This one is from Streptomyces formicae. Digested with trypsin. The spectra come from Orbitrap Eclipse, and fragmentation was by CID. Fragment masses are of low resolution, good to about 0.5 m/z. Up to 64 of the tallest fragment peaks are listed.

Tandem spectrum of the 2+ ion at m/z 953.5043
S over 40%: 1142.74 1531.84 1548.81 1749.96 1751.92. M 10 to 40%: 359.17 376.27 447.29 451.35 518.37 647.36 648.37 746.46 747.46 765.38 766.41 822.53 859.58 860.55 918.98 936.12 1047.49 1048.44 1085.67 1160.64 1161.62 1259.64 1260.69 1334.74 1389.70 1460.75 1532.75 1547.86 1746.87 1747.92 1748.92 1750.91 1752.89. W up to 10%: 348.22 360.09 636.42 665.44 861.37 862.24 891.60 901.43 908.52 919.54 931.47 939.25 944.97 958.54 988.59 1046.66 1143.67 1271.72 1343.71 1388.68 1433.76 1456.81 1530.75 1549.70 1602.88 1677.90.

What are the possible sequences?
* [TMTpro]-AAAEVIVSC[Carbamidomethyl]GAVDSPR [99%]

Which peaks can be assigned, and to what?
[(348.22, "a(1)"), (359.17, "y(3)"), (360.09, "y(3) 13C"), (376.27, "b(1)"), (447.29, "b(2)"), (518.37, "b(3)"), (647.36, "b(4)"), (648.37, "b(4) 13C"), (746.46, "b(5)"), (747.46, "b(5) 13C"), (859.58, "b(6)"), (860.55, "b(6) 13C"), (861.37, "y(8)"), (862.24, "y(8) 13C"), (931.47, "y(9)-NH3"), (958.54, "b(7)"), (1047.49, "y(10)"), (1160.64, "y(11)"), (1259.64, "y(12)"), (1388.68, "y(13)"), (1530.75, "y(15)"), (1547.86, "b(13)")]

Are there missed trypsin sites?
Missed sites: 0.

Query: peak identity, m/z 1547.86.
What appears at m/z 1547.86 is b(13), namely the first 13 residues (AAAEVIVSCGAVD), charge 1+.

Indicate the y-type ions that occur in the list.
y3, y8, y10, y11, y12, y13 and y15.

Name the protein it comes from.
Choline dehydrogenase (KY5_7983c, A0A291QMQ5), residues 247 to 262.